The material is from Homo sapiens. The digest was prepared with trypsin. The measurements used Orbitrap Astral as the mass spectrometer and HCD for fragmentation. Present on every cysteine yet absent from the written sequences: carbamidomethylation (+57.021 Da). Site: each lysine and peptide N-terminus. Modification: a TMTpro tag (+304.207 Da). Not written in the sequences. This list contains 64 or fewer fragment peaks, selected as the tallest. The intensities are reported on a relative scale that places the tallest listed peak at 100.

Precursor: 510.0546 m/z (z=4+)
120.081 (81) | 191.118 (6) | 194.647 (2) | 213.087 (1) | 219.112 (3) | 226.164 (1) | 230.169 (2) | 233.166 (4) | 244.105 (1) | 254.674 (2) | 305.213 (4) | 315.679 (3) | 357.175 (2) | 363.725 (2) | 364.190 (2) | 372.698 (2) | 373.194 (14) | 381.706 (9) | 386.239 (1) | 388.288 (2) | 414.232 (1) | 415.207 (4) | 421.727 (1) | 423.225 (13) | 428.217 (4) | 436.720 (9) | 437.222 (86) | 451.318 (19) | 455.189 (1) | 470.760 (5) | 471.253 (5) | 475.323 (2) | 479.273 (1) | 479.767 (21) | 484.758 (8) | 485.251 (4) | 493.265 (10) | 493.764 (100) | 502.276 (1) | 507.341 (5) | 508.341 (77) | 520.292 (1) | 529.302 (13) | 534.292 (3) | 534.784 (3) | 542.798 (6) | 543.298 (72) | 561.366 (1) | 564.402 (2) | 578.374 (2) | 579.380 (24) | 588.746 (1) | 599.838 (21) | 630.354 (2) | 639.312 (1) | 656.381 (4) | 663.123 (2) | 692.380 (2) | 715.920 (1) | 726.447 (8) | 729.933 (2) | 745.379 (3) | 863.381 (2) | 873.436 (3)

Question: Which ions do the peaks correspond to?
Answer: 120.081 [imm(F)], 191.118 [int. FA-CO], 219.112 [int. FA], 226.164 [y_1 2+], 254.674 [y_2 2+], 305.213 [whole tag], 315.679 [b_3 2+], 357.175 [int. DQL], 363.725 [y_4 2+], 364.190 [b_4-H2O 2+], 373.194 [b_4 2+], 428.217 [b_5-H2O 2+], 437.222 [b_5 2+], 451.318 [y_1], 484.758 [b_6-H2O 2+], 485.251 [b_6-NH3 2+], 493.764 [b_6 2+], 508.341 [y_2], 529.302 [b_2], 534.292 [b_7-H2O 2+], 534.784 [b_7-NH3 2+], 543.298 [b_7 2+], 561.366 [y_3-H2O], 579.380 [y_3], 599.838 [b_8 2+], 630.354 [b_3], 656.381 [b_9 2+], 726.447 [y_4], 745.379 [b_4], 873.436 [b_5]

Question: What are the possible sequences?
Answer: SHTDQLVLIFAGK
Confidence: confident

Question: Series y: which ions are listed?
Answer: y1, y2, y3 and y4.

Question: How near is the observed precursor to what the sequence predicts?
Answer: Error -1.1 ppm vs. calculated m/z 510.0552.